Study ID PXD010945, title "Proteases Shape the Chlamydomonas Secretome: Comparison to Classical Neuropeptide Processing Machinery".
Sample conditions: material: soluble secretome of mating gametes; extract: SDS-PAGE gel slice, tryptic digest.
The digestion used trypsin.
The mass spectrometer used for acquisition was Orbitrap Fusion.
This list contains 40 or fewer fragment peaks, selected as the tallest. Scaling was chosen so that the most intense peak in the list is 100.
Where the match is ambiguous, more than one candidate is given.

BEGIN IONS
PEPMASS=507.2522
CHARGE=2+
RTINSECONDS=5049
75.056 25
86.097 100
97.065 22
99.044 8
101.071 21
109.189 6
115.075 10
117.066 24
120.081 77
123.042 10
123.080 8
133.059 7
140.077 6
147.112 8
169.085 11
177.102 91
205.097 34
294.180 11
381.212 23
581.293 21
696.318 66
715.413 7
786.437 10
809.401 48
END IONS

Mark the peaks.
y1 +K (147.112), y2 +F (294.180), y3 +S (381.212), y5 +AE (581.293), y6 +D (696.318), y7 +I (809.401), b2 +GF (205.097), a2 (177.102), immonium L/I (86.097), immonium F (120.081)

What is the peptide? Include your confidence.
1. GFIDAESFK: 99%